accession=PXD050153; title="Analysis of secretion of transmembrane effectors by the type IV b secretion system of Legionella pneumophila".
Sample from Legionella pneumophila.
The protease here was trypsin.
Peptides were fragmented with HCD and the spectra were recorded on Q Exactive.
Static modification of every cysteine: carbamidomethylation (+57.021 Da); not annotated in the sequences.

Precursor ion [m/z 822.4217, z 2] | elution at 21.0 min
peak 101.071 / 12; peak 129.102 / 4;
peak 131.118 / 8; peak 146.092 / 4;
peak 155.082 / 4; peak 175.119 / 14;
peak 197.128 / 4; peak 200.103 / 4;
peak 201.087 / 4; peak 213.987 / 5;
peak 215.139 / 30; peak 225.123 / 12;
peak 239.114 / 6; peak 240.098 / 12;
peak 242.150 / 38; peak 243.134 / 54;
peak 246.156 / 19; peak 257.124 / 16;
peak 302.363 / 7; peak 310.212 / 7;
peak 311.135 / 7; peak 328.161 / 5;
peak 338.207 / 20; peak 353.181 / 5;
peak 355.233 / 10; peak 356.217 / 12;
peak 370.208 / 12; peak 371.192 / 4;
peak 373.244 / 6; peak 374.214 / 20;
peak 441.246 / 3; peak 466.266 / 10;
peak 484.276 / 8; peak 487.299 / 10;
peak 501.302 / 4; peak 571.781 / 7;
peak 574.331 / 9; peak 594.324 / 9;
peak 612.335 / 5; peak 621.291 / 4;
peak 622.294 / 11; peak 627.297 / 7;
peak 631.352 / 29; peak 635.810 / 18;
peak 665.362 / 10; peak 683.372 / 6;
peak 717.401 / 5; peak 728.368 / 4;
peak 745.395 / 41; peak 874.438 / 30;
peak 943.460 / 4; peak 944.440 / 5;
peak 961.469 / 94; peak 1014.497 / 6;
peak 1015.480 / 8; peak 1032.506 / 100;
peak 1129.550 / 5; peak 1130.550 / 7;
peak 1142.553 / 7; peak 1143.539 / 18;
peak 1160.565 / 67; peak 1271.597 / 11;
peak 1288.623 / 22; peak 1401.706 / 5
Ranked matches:
1) ELLQQASENGSLQAR	very high, 99%
Formula: C67H114N22O26
Theoretical neutral mass: 1642.8275 Da
Mass error: +0.8 ppm
Intensity explained: 86%
Cleavages seen: 13 of 14
Neutral mass: 1642.829 Da
Residues whose order the peaks leave open: E1-L2
Ion assignments: 101.071 imm. Q, 175.119 y(1), 200.103 internal QA, 215.139 a(2), 225.123 b(2)-H2O, 242.150 internal LQ, 243.134 b(2), 246.156 y(2), 257.124 internal QQ, 328.161 internal QQA, 338.207 b(3)-H2O, 355.233 internal LLQ, 356.217 b(3), 370.208 internal LQQ, 374.214 y(3), 441.246 internal LQQA, 466.266 b(4)-H2O, 484.276 b(4), 487.299 y(4), 571.781 y(11)-H2O^2+, 574.331 y(5), 594.324 b(5)-H2O, 612.335 b(5), 631.352 y(6), 635.810 y(12)-H2O^2+, 665.362 b(6)-H2O, 683.372 b(6), 728.368 y(7)-NH3, 745.395 y(7), 874.438 y(8), 943.460 y(9)-H2O, 944.440 y(9)-NH3, 961.469 y(9), 1014.497 y(10)-H2O, 1015.480 y(10)-NH3, 1032.506 y(10), 1142.553 y(11)-H2O, 1143.539 y(11)-NH3, 1160.565 y(11), 1271.597 y(12)-NH3, 1288.623 y(12), 1401.706 y(13)